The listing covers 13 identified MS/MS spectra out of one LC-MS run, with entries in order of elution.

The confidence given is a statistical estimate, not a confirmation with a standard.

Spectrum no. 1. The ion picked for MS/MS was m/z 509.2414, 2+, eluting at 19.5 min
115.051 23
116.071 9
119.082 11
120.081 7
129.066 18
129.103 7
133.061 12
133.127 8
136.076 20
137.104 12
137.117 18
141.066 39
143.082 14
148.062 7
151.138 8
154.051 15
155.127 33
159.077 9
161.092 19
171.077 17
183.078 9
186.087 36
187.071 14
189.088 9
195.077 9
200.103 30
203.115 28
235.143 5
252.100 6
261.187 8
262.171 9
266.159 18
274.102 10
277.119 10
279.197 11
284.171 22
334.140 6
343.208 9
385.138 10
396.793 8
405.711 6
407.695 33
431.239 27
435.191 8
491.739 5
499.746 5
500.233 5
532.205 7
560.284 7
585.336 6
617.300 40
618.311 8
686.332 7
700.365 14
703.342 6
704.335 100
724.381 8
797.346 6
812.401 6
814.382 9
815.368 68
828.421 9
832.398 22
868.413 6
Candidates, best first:
  GGAQSGEFEK[Label:13C(6)15N(2)] 99%
Formula: C36[13C]6H64N10[15N]2O17 | Source protein: Adenomatous polyposis coli protein (APC, P25054) | Species: Homo sapiens | Residues the ladder does not order: none
Annotation:
* 115.051 = b2
* 120.081 = Imm-F
* 129.066 = int(GA)
* 137.117 = y1-18
* 155.127 = y1
* 159.077 = int(GE-28)
* 186.087 = b3
* 187.071 = int(GE)
* 200.103 = int(AQ)
* 266.159 = y2-18
* 274.102 = int(SGE)
* 277.119 = int(EF)
* 284.171 = y2
* 334.140 = int(GEF)
* 407.695 = y7-18(2+)
* 431.239 = y3
* 500.233 = prec-18(2+)
* 560.284 = y4
* 617.300 = y5
* 686.332 = y6-18
* 704.335 = y6
* 814.382 = y7-18
* 815.368 = y7-17
* 832.398 = y7

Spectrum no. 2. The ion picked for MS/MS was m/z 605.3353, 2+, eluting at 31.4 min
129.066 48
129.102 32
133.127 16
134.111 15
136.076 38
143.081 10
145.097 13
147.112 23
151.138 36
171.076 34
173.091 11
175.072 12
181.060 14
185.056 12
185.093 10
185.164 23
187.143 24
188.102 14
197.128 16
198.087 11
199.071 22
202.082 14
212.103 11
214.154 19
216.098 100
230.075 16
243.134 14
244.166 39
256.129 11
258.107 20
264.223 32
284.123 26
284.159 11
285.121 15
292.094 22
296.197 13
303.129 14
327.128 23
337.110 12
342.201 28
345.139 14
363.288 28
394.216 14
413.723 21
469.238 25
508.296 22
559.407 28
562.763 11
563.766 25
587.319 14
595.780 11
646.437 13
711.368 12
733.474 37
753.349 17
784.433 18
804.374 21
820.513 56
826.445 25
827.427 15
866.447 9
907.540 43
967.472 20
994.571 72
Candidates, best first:
  TNSSSSSPVVLK[Label:2H(4)] 99%
Formula: C50H84[2H]4N14O20 | Source protein: BRCA2-interacting transcriptional repressor EMSY (EMSY, Q7Z589) | Species: Homo sapiens | Residues the ladder does not order: T1-N2, P8-V9
Annotation:
* 133.127 = y1-18
* 134.111 = y1-17
* 151.138 = y1
* 188.102 = a2
* 198.087 = b2-18
* 199.071 = b2-17
* 216.098 = b2
* 264.223 = y2
* 284.159 = int(SPV)
* 285.121 = b3-18
* 296.197 = int(PVV)
* 303.129 = b3
* 363.288 = y3
* 559.407 = y5
* 646.437 = y6
* 733.474 = y7
* 820.513 = y8
* 907.540 = y9
* 994.571 = y10

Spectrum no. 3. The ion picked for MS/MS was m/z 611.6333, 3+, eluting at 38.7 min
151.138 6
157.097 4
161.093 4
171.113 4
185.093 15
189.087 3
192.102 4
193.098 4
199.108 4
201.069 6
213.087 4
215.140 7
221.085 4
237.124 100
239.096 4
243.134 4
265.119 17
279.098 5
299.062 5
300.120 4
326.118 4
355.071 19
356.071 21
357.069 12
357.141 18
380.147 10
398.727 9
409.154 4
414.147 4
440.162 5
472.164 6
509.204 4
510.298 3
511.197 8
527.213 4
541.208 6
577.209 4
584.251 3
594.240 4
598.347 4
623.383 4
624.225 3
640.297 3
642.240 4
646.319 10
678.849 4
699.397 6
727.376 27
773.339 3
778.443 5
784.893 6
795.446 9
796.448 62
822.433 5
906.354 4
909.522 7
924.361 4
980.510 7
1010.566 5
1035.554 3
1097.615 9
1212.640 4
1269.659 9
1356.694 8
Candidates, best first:
  TYDPSGDSTLPTC[+125.0477]SK[+4.0251]K[+4.0251] 90%
Source protein: Nucleolar protein 58 (NOP58, Q9Y2X3) | Species: Homo sapiens
Annotation:
* 151.138 = y1
* 157.097 = int(PS-28)
* 161.093 = int(ST-28)
* 171.113 = int(PT-28)
* 185.093 = int(PS)
* 189.087 = int(ST)
* 199.108 = int(PT)
* 213.087 = int(DP)
* 215.140 = int(TL)
* 237.124 = a2
* 265.119 = b2
* 279.098 = int(YD)
* 300.120 = int(DPS)
* 357.141 = int(DPSG)
* 380.147 = b3
* 398.727 = y6(2+)
* 598.347 = y4
* 646.319 = int(PTC[+125.0477]SK[+4.0251])
* 678.849 = y12(2+)
* 699.397 = y5
* 727.376 = y13(2+)
* 778.443 = y6-18
* 784.893 = y14(2+)
* 796.448 = y6
* 906.354 = b9-18
* 909.522 = y7
* 924.361 = b9
* 1097.615 = y9
* 1212.640 = y10
* 1269.659 = y11
* 1356.694 = y12

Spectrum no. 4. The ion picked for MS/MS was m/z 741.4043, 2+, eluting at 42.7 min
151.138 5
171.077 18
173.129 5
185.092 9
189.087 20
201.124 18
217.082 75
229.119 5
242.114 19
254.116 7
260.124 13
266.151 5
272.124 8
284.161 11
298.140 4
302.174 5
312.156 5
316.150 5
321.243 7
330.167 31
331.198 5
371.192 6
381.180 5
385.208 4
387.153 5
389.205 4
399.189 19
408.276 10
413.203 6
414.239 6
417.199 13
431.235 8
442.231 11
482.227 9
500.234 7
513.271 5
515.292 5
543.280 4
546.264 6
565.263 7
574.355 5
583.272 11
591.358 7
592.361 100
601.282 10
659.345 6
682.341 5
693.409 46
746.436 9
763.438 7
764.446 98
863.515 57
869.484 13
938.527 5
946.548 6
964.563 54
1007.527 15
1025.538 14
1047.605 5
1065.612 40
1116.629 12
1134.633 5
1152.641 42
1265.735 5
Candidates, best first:
  TDLSTTVATPSSGLK[Label:2H(4)] 99%
Formula: C62H104[2H]4N16O25 | Source protein: Histone-lysine N-methyltransferase 2A (KMT2A, Q03164) | Species: Homo sapiens | Residues the ladder does not order: T1-D2, P10-S11, G13-L14
Annotation:
* 151.138 = y1
* 173.129 = int(LS-28)
* 185.092 = int(PS)
* 189.087 = a2
* 201.124 = int(LS)
* 217.082 = b2
* 229.119 = int(DL)
* 254.116 = int(PSS-18)
* 272.124 = int(PSS)
* 298.140 = int(DLS-18)
* 302.174 = a3
* 312.156 = b3-18
* 316.150 = int(DLS)
* 321.243 = y3
* 330.167 = b3
* 389.205 = a4
* 399.189 = b4-18
* 408.276 = y4
* 417.199 = b4
* 442.231 = int(PSSGL)
* 500.234 = b5-18
* 574.355 = y6-18
* 592.361 = y6
* 601.282 = b6-18
* 693.409 = y7
* 746.436 = y8-18
* 764.446 = y8
* 863.515 = y9
* 946.548 = y10-18
* 964.563 = y10
* 1047.605 = y11-18
* 1065.612 = y11
* 1134.633 = y12-18
* 1152.641 = y12
* 1265.735 = y13

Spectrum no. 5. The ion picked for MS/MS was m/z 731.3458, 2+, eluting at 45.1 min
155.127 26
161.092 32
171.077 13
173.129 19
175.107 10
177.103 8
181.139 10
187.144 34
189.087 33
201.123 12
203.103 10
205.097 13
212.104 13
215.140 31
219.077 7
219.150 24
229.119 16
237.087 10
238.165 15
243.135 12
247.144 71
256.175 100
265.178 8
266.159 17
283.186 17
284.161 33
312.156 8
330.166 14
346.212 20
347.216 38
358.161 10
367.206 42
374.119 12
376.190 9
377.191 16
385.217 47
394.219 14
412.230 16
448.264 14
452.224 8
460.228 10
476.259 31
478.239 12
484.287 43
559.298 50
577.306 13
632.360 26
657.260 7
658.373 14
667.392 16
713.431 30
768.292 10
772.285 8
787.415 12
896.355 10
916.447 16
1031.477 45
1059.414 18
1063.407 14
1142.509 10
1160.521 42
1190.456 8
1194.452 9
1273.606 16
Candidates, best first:
  TSLEDEEVFEQK[Label:13C(6)15N(2)] 99%
Formula: C56[13C]6H96N12[15N]2O26 | Source protein: Mitochondrial tRNA-specific 2-thiouridylase 1 (TRMU, O75648) | Species: Homo sapiens | Residues the ladder does not order: T1-S2, E7-V8
Annotation:
* 155.127 = y1
* 161.092 = a2
* 171.077 = b2-18
* 189.087 = b2
* 265.178 = y2-18
* 266.159 = y2-17
* 283.186 = y2
* 284.161 = b3-18
* 312.156 = int(SLE-18)
* 330.166 = int(SLE)
* 358.161 = int(LED)
* 374.119 = int(EDE)
* 376.190 = int(EVF)
* 394.219 = y3-18
* 412.230 = y3
* 559.298 = y4
* 787.415 = y6
* 916.447 = y7
* 1031.477 = y8
* 1142.509 = y9-18
* 1160.521 = y9
* 1273.606 = y10

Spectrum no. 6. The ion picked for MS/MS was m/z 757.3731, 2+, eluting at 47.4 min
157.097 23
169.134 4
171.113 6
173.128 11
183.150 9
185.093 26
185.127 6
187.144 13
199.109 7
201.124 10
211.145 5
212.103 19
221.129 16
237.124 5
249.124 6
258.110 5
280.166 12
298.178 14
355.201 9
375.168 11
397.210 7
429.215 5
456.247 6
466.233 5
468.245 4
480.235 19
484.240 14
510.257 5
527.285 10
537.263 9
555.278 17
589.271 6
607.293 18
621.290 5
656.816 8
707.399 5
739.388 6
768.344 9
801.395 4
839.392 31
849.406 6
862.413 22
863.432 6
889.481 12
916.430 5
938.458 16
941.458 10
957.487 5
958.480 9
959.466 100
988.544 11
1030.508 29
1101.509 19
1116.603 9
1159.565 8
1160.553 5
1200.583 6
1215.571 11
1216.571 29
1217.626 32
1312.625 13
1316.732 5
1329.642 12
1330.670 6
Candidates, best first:
  SPLGEAPPGTPPC[+125.0477]R[+10.0083] 90%
Source protein: Zinc finger protein 428 (ZNF428, Q96B54) | Species: Homo sapiens
Annotation:
* 157.097 = a2
* 171.113 = int(LG)
* 183.150 = int(PL-28)
* 185.093 = b2
* 185.127 = y1
* 199.109 = int(TP)
* 211.145 = int(PL)
* 258.110 = int(GEA)
* 280.166 = b3-18
* 298.178 = b3
* 355.201 = b4
* 397.210 = int(PLGE)
* 456.247 = a5
* 466.233 = b5-18
* 468.245 = int(PLGEA)
* 480.235 = y8(2+)
* 484.240 = b5
* 527.285 = a6
* 537.263 = b6-18
* 555.278 = b6
* 607.293 = y4
* 656.816 = y12-17(2+)
* 862.413 = y7
* 941.458 = y8-18
* 959.466 = y8
* 1030.508 = y9
* 1159.565 = y10
* 1216.571 = y11
* 1312.625 = y12-17
* 1329.642 = y12

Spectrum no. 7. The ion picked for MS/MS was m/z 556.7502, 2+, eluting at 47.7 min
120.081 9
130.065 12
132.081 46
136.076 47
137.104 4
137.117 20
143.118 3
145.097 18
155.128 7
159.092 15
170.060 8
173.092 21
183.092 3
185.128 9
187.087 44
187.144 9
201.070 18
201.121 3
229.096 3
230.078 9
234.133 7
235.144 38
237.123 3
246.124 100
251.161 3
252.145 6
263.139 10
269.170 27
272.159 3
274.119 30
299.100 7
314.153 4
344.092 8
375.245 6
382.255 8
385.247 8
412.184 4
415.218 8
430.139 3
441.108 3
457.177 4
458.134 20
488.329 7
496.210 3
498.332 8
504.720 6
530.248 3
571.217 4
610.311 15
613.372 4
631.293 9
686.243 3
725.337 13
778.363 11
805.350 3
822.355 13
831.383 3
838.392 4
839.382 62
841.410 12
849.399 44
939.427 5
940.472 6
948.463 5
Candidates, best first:
  SWNDC[+125.0477]LNK[+8.0142] 90%
Source protein: FACT complex subunit SPT16 (SUPT16H, Q9Y5B9) | Species: Homo sapiens
Annotation:
* 137.117 = y1-18
* 155.128 = y1
* 159.092 = Imm-W
* 246.124 = a2
* 251.161 = y2-18
* 252.145 = y2-17
* 269.170 = y2
* 274.119 = b2
* 382.255 = y3
* 457.177 = int(DC[+125.0477]L)
* 458.134 = int(NDC[+125.0477])
* 504.720 = y7-17(2+)
* 571.217 = int(NDC[+125.0477]L)
* 610.311 = y4
* 725.337 = y5
* 822.355 = y6-17
* 839.382 = y6

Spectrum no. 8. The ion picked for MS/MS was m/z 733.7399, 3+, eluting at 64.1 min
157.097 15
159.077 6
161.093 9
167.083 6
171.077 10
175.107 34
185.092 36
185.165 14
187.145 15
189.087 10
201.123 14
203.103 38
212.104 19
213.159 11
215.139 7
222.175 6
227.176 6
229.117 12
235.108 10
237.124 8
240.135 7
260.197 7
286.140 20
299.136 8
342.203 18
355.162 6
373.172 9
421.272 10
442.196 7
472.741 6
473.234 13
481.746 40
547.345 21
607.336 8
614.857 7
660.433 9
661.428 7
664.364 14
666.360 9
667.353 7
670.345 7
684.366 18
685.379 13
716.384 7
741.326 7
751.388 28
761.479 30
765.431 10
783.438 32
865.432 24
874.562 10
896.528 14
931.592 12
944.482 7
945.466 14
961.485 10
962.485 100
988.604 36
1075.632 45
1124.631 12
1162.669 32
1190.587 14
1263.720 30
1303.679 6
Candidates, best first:
  LVGQGASAVLLDLPNSGGEAQAK[Label:2H(4)] 99%
Formula: C94H155[2H]4N27O33 | Source protein: 3-hydroxyacyl-CoA dehydrogenase type-2 (HSD17B10, Q99714) | Species: Homo sapiens | Residues the ladder does not order: L1-V2, G3-A8, G18-E19, A20-Q21, A22-K23
Annotation:
* 157.097 = int(VG)
* 159.077 = int(AS)
* 185.165 = a2
* 201.123 = int(LD-28)
* 212.104 = int(PN)
* 213.159 = b2
* 222.175 = y2
* 227.176 = int(LL)
* 229.117 = int(LD)
* 299.136 = int(PNS)
* 342.203 = int(LLD)
* 421.272 = y4
* 472.741 = y10-18(2+)
* 473.234 = y10-17(2+)
* 481.746 = y10(2+)
* 607.336 = y6
* 664.364 = y7
* 666.360 = b8-18
* 684.366 = b8
* 751.388 = y8
* 765.431 = b9-18
* 783.438 = b9
* 865.432 = y9
* 896.528 = b10
* 944.482 = y10-18
* 945.466 = y10-17
* 962.485 = y10
* 1124.631 = b12
* 1190.587 = y12
* 1303.679 = y13

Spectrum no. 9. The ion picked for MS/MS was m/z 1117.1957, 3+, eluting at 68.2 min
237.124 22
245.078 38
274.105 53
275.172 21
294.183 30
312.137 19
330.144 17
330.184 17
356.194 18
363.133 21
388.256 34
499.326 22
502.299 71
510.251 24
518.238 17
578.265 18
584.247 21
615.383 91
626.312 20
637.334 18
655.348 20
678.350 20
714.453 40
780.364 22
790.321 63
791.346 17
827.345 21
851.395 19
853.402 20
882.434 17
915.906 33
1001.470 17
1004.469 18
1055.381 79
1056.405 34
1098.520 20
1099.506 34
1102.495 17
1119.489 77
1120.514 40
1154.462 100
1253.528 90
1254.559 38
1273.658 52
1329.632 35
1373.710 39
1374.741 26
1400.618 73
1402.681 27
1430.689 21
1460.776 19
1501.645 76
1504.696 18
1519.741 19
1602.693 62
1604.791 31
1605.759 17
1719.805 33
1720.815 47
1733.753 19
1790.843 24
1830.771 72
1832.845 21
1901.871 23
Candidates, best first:
  K[GG]SPDLGEYDPLTQADSDESEDDLVLNLQK with an M+1 precursor 98%
Formula: C141H222N36O58 | Source protein: Protein FAM234B (FAM234B, A2RU67) | Species: Homo sapiens | Residues the ladder does not order: K1-S2, P3-L5, G6-Y8, P10-L11, S16-D17, S19-L23, Q28-K29
Annotation:
* 274.105 = int(ADS)
* 275.172 = y2
* 330.184 = b2
* 356.194 = int(NLQ)
* 388.256 = y3
* 502.299 = y4
* 615.383 = y5
* 626.312 = int(PLTQAD)
* 637.334 = y11(2+)
* 655.348 = b5
* 714.453 = y6
* 851.395 = y15-18(2+)
* 1001.470 = y18-18(2+)
* 1004.469 = b8
* 1119.489 = b9
* 1273.658 = y11
* 1329.632 = b11
* 1402.681 = y12
* 1430.689 = b12
* 1604.791 = y14
* 1719.805 = y15
* 1720.815 = y15 isotope
* 1790.843 = y16
* 1901.871 = y17-17

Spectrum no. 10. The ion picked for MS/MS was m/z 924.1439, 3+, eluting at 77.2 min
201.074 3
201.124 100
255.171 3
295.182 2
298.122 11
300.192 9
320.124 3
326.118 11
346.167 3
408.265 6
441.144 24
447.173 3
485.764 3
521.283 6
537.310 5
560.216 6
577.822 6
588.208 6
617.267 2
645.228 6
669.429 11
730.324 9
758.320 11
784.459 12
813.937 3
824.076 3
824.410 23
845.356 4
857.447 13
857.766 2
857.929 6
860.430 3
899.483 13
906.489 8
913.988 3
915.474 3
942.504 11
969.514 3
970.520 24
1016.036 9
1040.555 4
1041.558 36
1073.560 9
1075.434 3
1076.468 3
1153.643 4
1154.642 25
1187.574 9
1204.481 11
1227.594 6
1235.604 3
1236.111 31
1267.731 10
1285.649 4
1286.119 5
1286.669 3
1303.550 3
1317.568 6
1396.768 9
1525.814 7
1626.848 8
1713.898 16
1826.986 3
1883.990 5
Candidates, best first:
  TVVPC[+125.0477]DFGLSTEEILAADDK[+4.0251]ELNR[+6.0201] 90%
Source protein: Protein KRI1 homolog (KRI1, Q8N9T8) | Species: Homo sapiens
Annotation:
* 201.124 = b2
* 295.182 = y2
* 298.122 = int(PC[+125.0477]-28)
* 300.192 = b3
* 320.124 = int(DFG)
* 326.118 = int(PC[+125.0477])
* 408.265 = y3
* 441.144 = int(PC[+125.0477]D)
* 447.173 = int(STEE)
* 485.764 = y8(2+)
* 521.283 = y9(2+)
* 537.310 = y4
* 577.822 = y10(2+)
* 588.208 = int(PC[+125.0477]DF)
* 669.429 = y5
* 758.320 = int(PC[+125.0477]DFGL)
* 784.459 = y6
* 813.937 = y14(2+)
* 824.410 = y21(3+)
* 857.447 = y15(2+)
* 899.483 = y7
* 913.988 = y16(2+)
* 942.504 = y17(2+)
* 970.520 = y8
* 1016.036 = y18(2+)
* 1041.558 = y9
* 1073.560 = y19(2+)
* 1154.642 = y10
* 1187.574 = y20(2+)
* 1236.111 = y21(2+)
* 1267.731 = y11
* 1285.649 = y22(2+)
* 1396.768 = y12
* 1525.814 = y13
* 1626.848 = y14
* 1713.898 = y15
* 1826.986 = y16
* 1883.990 = y17

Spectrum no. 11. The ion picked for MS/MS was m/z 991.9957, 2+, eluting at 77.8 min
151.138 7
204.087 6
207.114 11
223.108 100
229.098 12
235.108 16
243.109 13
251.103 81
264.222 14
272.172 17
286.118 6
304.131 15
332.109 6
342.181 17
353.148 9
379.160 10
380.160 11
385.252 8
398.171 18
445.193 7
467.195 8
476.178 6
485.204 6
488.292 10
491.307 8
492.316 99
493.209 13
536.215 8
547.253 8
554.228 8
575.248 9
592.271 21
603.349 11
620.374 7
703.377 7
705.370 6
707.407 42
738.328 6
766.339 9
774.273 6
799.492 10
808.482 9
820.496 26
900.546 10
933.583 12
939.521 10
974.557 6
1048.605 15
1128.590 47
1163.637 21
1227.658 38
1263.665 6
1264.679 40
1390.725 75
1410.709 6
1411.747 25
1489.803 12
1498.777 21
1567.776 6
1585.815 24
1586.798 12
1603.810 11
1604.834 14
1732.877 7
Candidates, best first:
  SYFSSFTDDIISQPMLK[Label:2H(4)] 99%
Formula: C90H131[2H]4N19O29S | Source protein: Mitochondrial import receptor subunit TOM70 (TOMM70, O94826) | Species: Homo sapiens | Residues the ladder does not order: S1-Y2, P14-M15
Annotation:
* 151.138 = y1
* 207.114 = int(FS-28)
* 223.108 = a2
* 235.108 = int(FS)
* 251.103 = b2
* 264.222 = y2
* 332.109 = int(TDD)
* 380.160 = b3-18
* 398.171 = b3
* 445.193 = int(TDDI)
* 467.195 = b4-18
* 485.204 = b4
* 492.316 = y4
* 554.228 = b5-18
* 603.349 = y5-17
* 620.374 = y5
* 707.407 = y6
* 820.496 = y7
* 933.583 = y8
* 1048.605 = y9
* 1163.637 = y10
* 1264.679 = y11
* 1411.747 = y12
* 1498.777 = y13
* 1585.815 = y14
* 1732.877 = y15

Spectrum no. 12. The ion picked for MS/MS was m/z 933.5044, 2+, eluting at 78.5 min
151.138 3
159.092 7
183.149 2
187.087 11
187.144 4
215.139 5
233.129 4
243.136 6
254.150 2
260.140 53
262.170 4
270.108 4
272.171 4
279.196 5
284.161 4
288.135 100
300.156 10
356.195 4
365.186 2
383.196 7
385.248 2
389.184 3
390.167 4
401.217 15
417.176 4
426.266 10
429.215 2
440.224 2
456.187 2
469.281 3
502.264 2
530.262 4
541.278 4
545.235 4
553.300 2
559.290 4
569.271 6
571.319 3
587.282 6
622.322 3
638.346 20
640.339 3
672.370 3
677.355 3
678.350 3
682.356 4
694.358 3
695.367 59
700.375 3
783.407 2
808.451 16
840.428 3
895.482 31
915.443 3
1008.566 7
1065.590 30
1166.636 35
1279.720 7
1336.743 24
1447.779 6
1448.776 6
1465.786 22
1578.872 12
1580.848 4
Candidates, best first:
  TWIEGLTGLSIGPDFQK[Label:2H(4)] 99%
Formula: C86H128[2H]4N20O26 | Source protein: Calponin-2 (CNN2, Q99439) | Species: Homo sapiens | Residues the ladder does not order: T1-W2, P13-D14
Annotation:
* 151.138 = y1
* 159.092 = Imm-W
* 187.144 = int(LT-28)
* 215.139 = int(LT)
* 243.136 = int(IE)
* 260.140 = a2
* 262.170 = y2-17
* 270.108 = int(GPD)
* 279.196 = y2
* 288.135 = b2
* 300.156 = int(IEG)
* 383.196 = int(IGPD)
* 385.248 = int(LTGL)
* 401.217 = b3
* 417.176 = int(GPDF)
* 426.266 = y3
* 429.215 = int(WIE)
* 502.264 = a4
* 530.262 = b4
* 559.290 = a5
* 569.271 = b5-18
* 587.282 = b5
* 638.346 = y5
* 677.355 = y6-18
* 682.356 = b6-18
* 695.367 = y6
* 783.407 = b7-18
* 808.451 = y7
* 840.428 = b8-18
* 895.482 = y8
* 1008.566 = y9
* 1065.590 = y10
* 1166.636 = y11
* 1279.720 = y12
* 1336.743 = y13
* 1447.779 = y14-18
* 1448.776 = y14-18 isotope
* 1465.786 = y14
* 1578.872 = y15

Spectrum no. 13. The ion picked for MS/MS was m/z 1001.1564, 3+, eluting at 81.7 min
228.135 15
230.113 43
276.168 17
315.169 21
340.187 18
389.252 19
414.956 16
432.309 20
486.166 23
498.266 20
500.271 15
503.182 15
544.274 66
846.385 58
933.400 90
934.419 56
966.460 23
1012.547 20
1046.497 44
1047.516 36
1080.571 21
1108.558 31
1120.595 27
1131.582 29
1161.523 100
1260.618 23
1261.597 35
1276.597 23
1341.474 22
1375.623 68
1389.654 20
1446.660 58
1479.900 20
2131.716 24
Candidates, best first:
  TQSNLPTSLEGLSNLADVDLSC[+125.0477]NDLTR 90%
Source protein: Protein flightless-1 homolog (FLII, Q13045) | Species: Homo sapiens
Annotation:
* 228.135 = int(NL)
* 230.113 = b2
* 276.168 = y2
* 315.169 = int(SNL)
* 389.252 = y3
* 544.274 = b5
* 846.385 = y6
* 1046.497 = y8
* 1161.523 = y9
* 1375.623 = y11
* 1446.660 = y12

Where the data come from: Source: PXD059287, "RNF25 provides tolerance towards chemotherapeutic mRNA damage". The sample comes from Homo sapiens. Experimental condition: strain: HAP1; material: cells; dose: 5 µM; time: 4 hours; extract: diGly (ubiquitin remnant) peptide enrichment. Protease: trypsin. Instrument: Q Exactive Plus, HCD.